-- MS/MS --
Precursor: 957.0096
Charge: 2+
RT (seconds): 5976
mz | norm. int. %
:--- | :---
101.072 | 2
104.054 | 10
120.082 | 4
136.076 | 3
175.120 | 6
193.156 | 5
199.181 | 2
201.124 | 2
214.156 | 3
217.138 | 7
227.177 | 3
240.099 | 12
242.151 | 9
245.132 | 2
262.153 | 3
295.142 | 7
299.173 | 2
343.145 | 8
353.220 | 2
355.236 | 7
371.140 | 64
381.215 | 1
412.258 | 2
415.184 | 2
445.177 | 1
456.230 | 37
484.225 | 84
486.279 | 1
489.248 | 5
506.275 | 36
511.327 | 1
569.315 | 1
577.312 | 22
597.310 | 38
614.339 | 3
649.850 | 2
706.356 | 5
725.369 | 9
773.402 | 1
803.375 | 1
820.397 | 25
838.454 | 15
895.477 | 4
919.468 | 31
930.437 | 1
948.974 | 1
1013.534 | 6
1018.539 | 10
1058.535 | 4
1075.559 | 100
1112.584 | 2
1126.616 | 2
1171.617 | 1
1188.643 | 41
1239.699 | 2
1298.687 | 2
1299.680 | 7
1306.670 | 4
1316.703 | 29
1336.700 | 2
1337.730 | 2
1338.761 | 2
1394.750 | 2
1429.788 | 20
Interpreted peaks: 175.120 -> y1; 262.153 -> y2; 506.275 -> y4; 577.312 -> y5; 706.356 -> y6; 820.397 -> y7; 919.468 -> y8; 1018.539 -> y9; 1075.559 -> y10; 1188.643 -> y11; 1316.703 -> y12; 1429.788 -> y13; 240.099 -> b2; 371.140 -> b3; 484.225 -> b4; 597.310 -> b5; 725.369 -> b6; 838.454 -> b7; 895.477 -> b8; 1336.700 -> b12; 489.248 -> y4-17; 803.375 -> y7-17; 1058.535 -> y10-17; 1171.617 -> y11-17; 1298.687 -> y12-18; 1299.680 -> y12-17; 649.850 -> y12-18^2+; 343.145 -> a3; 456.230 -> a4; 569.315 -> a5; 199.181 -> internal IL-28; 214.156 -> internal LQ-28; 217.138 -> internal MI-28; 227.177 -> internal IL; 242.151 -> internal LQ; 245.132 -> internal MI; 299.173 -> internal QIG; 355.236 -> internal ILQ; 412.258 -> internal LQIG; 486.279 -> internal QMIL; 101.072 -> immonium Q; 104.054 -> immonium M; 120.082 -> immonium F
Peptide: (pyro)-QQMILQIGVVNEAPFSR
Assignment confidence: 0.99
Modified residues: cyclisation to pyroglutamate on the N-terminus
Monoisotopic mass: 1911.9877 Da
Mass error: +8.9 ppm
Share of listed intensity explained: 93%
Protein match: Desmocollin-2 (DSC2, Q02487)
Protein positions: 429-445
Protein's organism: Homo sapiens

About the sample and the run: Biological source: Homo sapiens. Sample conditions: material: saliva; clinical group: healthy; fraction: 1. For digestion, trypsin was used. These are HCD spectra.